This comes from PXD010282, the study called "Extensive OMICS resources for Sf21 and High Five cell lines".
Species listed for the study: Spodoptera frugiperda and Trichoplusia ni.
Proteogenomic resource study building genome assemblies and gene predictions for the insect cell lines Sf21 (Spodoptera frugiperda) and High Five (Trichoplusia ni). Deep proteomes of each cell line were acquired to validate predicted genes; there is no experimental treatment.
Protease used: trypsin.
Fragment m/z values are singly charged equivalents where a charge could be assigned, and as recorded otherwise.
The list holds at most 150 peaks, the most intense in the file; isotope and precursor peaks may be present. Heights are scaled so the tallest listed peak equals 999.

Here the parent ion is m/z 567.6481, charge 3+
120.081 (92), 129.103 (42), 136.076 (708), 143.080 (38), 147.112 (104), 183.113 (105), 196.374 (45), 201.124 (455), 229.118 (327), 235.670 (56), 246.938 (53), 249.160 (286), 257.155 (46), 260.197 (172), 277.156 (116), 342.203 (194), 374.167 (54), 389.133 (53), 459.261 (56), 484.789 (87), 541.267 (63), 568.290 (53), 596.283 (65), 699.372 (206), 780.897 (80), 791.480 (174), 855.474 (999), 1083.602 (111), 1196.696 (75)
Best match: EVYILDLPTM(ox)HILK (highly likely, 90%)
Elemental formula: C79H129N17O22S; Explained intensity: 79%; Bond coverage: 6 of 13; From protein: Exportin-5 (LOC113501866, A0A7E5WEY1); Protein positions: 1225-1238; Protein's organism: Trichoplusia ni; Neutral mass: 1699.922 Da; Stretches of unproven order: E1-V2, Y3-L5, P8-I12
Identified fragments:
  147.112 y1
  260.197 y2
  855.474 y7
  484.789 y8++
  1083.602 y9
  229.118 b2
  129.103 y1-H2O
  791.480 y7-CH4SO
  374.167 b3-H2O
  201.124 a2
  249.160 internal YI-CO
  277.156 internal YI
  342.203 internal ILD
  596.283 internal PTM(ox)HI
  136.076 imm. Y